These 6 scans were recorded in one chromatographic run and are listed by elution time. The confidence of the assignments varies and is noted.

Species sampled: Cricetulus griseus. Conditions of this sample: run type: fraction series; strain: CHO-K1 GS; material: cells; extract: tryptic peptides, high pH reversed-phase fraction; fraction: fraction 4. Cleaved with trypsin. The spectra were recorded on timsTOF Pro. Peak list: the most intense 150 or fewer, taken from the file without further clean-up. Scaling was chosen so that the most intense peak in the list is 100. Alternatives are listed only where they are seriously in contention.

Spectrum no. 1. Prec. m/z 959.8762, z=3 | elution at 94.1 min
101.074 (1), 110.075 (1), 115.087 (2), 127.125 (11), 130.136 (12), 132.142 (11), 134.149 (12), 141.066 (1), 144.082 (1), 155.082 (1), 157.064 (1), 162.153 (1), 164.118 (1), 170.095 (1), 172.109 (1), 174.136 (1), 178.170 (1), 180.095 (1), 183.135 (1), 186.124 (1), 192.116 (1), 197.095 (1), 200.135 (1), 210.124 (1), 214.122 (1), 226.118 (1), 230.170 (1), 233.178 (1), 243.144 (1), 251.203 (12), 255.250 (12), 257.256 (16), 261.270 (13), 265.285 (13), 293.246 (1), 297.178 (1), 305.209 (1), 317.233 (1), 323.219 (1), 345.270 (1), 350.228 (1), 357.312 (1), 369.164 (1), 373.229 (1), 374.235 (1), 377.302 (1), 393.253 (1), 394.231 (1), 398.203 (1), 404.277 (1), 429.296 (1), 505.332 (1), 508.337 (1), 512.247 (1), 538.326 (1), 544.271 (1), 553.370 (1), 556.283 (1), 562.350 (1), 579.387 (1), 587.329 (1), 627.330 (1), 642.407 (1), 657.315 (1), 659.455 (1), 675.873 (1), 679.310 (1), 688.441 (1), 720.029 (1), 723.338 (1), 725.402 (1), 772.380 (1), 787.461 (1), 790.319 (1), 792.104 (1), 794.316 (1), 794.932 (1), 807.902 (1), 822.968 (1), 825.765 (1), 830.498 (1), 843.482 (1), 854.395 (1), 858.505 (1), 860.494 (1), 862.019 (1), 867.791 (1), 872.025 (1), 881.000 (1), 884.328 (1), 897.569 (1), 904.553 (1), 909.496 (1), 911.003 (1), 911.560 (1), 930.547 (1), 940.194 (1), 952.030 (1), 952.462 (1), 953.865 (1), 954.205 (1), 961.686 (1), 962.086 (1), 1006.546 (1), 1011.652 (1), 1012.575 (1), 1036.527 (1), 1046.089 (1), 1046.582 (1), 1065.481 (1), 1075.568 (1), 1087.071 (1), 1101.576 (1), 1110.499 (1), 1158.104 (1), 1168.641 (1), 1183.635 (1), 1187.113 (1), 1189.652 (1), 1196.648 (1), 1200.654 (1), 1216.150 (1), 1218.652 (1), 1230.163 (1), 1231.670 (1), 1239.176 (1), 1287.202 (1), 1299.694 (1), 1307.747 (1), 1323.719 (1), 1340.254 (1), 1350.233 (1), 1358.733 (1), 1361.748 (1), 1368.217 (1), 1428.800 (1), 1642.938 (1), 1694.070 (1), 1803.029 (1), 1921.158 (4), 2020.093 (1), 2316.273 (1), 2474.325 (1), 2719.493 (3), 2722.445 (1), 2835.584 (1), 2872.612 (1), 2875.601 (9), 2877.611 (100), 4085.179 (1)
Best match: [TMTpro]-VTGPQATTGTPLVTMRPASQAGK[TMTpro]
Certainty: low
Observed mass: 2876.607 Da
Fragment assignments: 127.125 [tag reporter], 130.136 [tag reporter], 132.142 [tag reporter], 134.149 [tag reporter], 404.277 [b1], 505.332 [b2], 508.337 [y2], 562.350 [b3], 579.387 [y3], 675.873 [y10++], 725.402 [y11++], 787.461 [b5], 858.505 [b6], 881.000 [y14++], 953.865 [p-H2O+++], 954.205 [p-H2O+++ M+1], 1046.089 [y18++], 1101.576 [y19-NH3++], 1200.654 [b10-H2O], 1218.652 [b10], 1231.670 [y9-H2O], 1428.800 [b12], 1642.938 [y13-NH3], 2020.093 [y17], 2316.273 [y20], 2474.325 [y22], 2877.611 [p]

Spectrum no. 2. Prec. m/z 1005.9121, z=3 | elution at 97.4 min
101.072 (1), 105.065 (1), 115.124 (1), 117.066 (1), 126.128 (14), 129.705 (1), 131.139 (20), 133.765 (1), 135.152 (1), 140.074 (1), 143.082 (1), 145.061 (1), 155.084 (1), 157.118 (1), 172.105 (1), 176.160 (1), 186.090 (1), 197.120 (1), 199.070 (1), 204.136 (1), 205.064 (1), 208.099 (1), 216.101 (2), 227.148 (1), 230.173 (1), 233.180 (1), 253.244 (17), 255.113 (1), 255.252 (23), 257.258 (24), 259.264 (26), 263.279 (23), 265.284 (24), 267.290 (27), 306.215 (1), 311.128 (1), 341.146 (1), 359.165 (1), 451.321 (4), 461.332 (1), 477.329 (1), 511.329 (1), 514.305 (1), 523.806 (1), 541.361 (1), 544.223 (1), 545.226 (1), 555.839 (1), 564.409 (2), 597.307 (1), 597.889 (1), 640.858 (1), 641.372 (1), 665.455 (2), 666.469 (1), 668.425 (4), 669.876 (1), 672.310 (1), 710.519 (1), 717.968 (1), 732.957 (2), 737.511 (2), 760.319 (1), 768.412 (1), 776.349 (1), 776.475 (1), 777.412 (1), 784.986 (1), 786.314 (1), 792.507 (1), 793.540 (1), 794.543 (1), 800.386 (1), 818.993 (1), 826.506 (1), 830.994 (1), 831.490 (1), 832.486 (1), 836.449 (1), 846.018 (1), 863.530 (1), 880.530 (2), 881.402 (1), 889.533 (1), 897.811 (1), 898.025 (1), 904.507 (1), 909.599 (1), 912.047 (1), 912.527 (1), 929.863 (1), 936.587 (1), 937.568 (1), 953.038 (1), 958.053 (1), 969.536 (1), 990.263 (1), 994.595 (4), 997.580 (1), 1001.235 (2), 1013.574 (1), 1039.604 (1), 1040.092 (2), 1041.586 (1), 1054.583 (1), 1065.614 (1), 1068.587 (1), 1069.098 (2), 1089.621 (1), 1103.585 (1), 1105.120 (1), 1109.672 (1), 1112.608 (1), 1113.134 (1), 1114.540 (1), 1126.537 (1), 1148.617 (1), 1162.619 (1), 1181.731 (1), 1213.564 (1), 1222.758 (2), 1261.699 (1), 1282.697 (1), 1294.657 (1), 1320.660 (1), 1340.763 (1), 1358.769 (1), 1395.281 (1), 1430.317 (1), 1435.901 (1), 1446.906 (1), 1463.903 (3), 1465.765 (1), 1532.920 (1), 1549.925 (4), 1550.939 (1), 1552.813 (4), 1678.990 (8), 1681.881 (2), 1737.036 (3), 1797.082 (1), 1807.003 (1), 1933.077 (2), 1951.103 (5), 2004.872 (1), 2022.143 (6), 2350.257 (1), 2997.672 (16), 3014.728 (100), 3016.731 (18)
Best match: [TMTpro]-K[TMTpro]TAAELLQSQGSQAGGSQTLK[TMTpro]
Certainty: high
Error: -1.2 ppm; Bonds covered: 16 of 20; Protein match: Septin (Septin6, A0A9J7K1X3); Organism: Cricetulus griseus; Observed mass: 3014.714 Da
Fragment assignments: 101.072 [immonium Q], 126.128 [tag reporter], 131.139 [tag reporter], 135.152 [tag reporter], 451.321 [y1], 564.409 [y2], 640.858 [y10++], 665.455 [y3], 668.425 [b7++], 737.511 [b1], 768.412 [y13-NH3++], 776.475 [y4-NH3], 830.994 [b10-H2O++], 831.490 [b10-H2O++ M+1], 880.530 [y5], 909.599 [b3], 937.568 [y6], 994.595 [y7], 1040.092 [b15++], 1065.614 [y8], 1068.587 [b16++], 1103.585 [b17-NH3++], 1109.672 [b5], 1222.758 [b6], 1435.901 [a8], 1463.903 [b8], 1465.765 [y12], 1532.920 [b9-H2O], 1552.813 [y13], 1678.990 [b10], 1933.077 [b13-H2O], 1951.103 [b13], 2022.143 [b14]

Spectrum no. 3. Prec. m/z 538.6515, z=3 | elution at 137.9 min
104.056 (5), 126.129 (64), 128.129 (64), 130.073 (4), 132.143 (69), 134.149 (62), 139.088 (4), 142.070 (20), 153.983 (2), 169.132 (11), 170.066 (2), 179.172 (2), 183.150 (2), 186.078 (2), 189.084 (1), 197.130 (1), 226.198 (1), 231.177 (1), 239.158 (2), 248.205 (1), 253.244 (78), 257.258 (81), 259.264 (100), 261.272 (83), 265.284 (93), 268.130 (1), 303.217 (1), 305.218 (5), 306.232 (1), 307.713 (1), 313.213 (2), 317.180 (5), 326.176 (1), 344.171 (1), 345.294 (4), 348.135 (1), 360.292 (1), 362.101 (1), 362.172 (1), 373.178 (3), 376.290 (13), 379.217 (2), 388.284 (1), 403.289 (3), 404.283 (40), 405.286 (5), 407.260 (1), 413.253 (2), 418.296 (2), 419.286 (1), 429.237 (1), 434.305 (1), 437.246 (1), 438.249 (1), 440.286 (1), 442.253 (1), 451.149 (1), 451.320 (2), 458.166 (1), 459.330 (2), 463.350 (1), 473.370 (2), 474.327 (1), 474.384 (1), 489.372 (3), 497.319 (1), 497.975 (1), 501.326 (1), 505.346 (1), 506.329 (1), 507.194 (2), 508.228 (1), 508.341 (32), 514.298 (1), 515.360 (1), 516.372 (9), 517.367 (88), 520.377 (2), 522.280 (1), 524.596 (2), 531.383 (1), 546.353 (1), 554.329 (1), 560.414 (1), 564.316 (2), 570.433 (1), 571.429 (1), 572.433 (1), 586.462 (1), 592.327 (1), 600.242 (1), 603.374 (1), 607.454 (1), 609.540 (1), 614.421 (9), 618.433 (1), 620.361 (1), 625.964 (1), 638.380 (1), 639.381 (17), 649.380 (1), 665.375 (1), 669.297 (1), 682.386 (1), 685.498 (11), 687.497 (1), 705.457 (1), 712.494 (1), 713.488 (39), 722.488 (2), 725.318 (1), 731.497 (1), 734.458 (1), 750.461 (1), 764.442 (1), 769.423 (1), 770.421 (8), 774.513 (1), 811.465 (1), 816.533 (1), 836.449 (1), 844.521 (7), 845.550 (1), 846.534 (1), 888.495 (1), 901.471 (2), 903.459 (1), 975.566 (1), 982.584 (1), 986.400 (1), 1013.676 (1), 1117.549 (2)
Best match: [TMTpro]-VIPVMMMGK[TMTpro]
Certainty: very high
Error: -2.3 ppm; Bonds covered: 8 of 8; Observed mass: 1612.933 Da
Fragment assignments: 126.129 [tag reporter], 128.129 [tag reporter], 132.143 [tag reporter], 134.149 [tag reporter], 376.290 [a1], 404.283 [b1], 405.286 [b1 M+1], 451.149 [MMMG internal], 451.320 [y1], 489.372 [a2], 508.341 [y2], 517.367 [b2], 614.421 [b3], 639.381 [y3], 685.498 [a4], 713.488 [b4], 770.421 [y4], 816.533 [a5], 844.521 [b5], 901.471 [y5], 975.566 [b6]

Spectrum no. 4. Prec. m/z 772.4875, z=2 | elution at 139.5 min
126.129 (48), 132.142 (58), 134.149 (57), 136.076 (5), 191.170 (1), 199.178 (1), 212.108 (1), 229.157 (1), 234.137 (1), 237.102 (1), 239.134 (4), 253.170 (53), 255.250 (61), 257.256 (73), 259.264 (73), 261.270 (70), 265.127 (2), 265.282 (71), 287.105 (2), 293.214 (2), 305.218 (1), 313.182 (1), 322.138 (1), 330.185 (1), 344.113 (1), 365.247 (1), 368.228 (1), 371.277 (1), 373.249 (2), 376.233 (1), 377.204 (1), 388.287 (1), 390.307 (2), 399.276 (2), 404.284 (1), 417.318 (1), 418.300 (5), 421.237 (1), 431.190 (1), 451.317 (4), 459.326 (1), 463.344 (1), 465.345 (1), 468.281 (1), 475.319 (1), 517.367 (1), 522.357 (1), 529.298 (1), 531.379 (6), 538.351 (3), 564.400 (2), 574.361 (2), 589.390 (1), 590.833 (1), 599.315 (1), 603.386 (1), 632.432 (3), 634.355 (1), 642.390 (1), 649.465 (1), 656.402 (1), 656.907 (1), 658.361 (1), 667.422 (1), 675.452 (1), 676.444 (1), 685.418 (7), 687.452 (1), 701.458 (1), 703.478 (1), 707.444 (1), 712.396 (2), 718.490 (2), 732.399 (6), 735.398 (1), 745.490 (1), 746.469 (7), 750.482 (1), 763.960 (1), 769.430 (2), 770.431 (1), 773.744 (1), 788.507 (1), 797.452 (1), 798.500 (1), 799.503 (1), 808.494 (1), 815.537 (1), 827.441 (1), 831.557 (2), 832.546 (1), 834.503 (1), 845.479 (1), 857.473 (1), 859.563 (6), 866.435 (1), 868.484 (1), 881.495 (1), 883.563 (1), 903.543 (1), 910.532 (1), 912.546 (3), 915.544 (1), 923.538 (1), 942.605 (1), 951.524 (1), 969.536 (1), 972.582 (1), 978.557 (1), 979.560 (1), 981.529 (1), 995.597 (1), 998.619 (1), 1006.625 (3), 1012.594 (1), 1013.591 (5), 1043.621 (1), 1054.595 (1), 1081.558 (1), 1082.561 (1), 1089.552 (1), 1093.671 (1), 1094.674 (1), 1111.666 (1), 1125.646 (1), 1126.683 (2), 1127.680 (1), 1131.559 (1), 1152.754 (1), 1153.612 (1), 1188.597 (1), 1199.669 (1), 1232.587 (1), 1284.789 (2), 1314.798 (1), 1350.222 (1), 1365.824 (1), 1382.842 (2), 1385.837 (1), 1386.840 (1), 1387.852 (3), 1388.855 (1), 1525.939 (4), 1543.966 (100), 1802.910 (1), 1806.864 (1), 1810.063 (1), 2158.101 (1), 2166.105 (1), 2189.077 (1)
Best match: [TMTpro]-LITNIFSK[TMTpro]
Certainty: high
Error: -1.7 ppm; Bonds covered: 7 of 7; Protein match: Poly [ADP-ribose] polymerase (Parp3, G3H896); Organism: Cricetulus griseus; Observed mass: 1542.960 Da
Fragment assignments: 126.129 [tag reporter], 132.142 [tag reporter], 134.149 [tag reporter], 390.307 [a1], 418.300 [b1], 451.317 [y1], 531.379 [b2], 538.351 [y2], 632.432 [b3], 685.418 [y3], 746.469 [b4], 763.960 [p-NH3++], 798.500 [y4], 799.503 [y4 M+1], 831.557 [a5], 859.563 [b5], 912.546 [y5], 995.597 [y6-H2O], 1006.625 [b6], 1013.591 [y6], 1093.671 [b7], 1094.674 [b7 M+1], 1126.683 [y7], 1127.680 [y7 M+1], 1543.966 [p]

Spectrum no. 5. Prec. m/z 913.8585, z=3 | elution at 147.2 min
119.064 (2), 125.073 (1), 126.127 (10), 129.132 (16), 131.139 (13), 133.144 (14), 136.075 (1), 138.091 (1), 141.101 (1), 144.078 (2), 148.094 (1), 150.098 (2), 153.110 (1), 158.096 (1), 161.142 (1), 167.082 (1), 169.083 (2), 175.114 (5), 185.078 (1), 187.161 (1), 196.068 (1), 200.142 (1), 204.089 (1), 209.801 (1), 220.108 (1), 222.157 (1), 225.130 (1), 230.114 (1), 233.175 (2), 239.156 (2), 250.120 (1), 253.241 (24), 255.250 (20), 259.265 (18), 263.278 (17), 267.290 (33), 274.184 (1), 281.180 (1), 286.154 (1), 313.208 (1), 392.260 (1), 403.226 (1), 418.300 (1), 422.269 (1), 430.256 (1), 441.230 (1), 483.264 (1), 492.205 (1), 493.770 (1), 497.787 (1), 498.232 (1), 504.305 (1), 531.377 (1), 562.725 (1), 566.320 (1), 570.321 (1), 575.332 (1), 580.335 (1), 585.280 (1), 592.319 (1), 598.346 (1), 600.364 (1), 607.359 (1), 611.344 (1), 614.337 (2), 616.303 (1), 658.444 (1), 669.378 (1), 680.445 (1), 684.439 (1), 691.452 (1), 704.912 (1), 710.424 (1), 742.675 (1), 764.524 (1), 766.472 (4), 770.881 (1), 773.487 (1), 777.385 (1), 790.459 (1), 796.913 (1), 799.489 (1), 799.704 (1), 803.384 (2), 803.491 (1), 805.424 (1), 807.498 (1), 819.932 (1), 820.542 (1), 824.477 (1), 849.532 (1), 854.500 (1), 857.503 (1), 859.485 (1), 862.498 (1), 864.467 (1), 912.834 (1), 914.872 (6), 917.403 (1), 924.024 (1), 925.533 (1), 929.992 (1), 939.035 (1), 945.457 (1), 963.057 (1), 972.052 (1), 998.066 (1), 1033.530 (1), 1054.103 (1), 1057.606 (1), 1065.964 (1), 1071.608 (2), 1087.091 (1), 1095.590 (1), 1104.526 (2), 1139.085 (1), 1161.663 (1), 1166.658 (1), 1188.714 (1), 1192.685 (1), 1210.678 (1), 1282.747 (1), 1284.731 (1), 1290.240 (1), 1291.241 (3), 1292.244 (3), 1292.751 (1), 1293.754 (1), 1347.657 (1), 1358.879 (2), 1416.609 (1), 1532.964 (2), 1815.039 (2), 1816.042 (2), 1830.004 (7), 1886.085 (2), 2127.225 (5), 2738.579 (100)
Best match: [TMTpro]-ILQSFTVDSSK[TMTpro]AGLAPLEVR
Certainty: high
Error: -10.6 ppm; Bonds covered: 10 of 19; Observed mass: 2738.554 Da
Fragment assignments: 126.127 [tag reporter], 129.132 [tag reporter], 131.139 [tag reporter], 133.144 [tag reporter], 274.184 [y2], 403.226 [y3], 418.300 [b1], 531.377 [b2], 766.472 [y12++], 854.500 [y8], 924.024 [y15++], 925.533 [y9], 963.057 [b13-H2O++], 972.052 [b13++], 1161.663 [y19++], 1815.039 [b11], 1816.042 [b11 M+1], 1830.004 [y15-NH3], 1886.085 [b12], 2127.225 [b15]

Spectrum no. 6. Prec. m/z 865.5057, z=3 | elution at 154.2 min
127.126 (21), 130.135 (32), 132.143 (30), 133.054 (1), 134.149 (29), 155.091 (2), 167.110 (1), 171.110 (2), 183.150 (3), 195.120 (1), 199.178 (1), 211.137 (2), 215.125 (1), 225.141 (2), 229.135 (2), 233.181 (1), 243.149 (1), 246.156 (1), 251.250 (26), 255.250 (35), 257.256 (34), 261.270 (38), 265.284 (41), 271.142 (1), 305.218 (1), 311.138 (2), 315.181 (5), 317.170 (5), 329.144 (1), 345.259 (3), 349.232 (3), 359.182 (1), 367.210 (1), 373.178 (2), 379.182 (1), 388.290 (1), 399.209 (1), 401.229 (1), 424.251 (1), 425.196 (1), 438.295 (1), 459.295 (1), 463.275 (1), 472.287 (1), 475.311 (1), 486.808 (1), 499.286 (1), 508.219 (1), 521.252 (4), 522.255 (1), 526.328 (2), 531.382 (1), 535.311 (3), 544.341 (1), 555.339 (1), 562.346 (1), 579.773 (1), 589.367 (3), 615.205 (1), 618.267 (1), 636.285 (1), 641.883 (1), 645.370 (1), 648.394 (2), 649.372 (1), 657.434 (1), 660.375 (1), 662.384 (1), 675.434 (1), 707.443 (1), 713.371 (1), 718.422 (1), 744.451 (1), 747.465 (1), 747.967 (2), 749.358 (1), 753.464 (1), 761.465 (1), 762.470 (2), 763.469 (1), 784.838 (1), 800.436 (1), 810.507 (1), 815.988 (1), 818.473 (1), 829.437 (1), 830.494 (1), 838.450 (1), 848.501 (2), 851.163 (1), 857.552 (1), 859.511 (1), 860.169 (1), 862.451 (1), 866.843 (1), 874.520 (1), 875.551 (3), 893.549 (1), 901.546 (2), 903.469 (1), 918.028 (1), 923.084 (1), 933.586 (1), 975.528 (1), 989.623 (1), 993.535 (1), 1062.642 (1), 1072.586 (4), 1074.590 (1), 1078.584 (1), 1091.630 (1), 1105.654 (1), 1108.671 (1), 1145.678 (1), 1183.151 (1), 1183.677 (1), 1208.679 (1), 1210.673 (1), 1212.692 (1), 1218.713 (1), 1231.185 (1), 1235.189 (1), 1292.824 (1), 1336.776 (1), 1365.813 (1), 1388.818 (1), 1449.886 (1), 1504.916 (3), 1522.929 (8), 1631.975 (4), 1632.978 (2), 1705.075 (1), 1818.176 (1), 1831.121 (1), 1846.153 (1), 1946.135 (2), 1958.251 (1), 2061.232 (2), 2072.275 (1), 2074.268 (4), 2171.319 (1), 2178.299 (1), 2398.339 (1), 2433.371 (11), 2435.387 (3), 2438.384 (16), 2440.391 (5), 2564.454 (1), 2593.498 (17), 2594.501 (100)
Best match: [TMTpro]-TEILSLEK[TMTpro]PLLLDTGMGR
Certainty: high
Error: -2.2 ppm; Bonds covered: 10 of 17; Observed mass: 2593.495 Da
Fragment assignments: 127.126 [tag reporter], 130.135 [tag reporter], 132.143 [tag reporter], 134.149 [tag reporter], 305.218 [cleaved tag], 521.252 [y5], 522.255 [y5 M+1], 535.311 [b2], 618.267 [y6-H2O], 636.285 [y6], 648.394 [b3], 749.358 [y7], 753.464 [b8-NH3++], 761.465 [b4], 810.507 [b9++], 830.494 [b5-H2O], 848.501 [b5], 859.511 [p-H2O+++], 862.451 [y8], 975.528 [y9], 1072.586 [y10], 1504.916 [b8-H2O], 1522.929 [b8], 1818.176 [a11], 1846.153 [b11], 2074.268 [b13]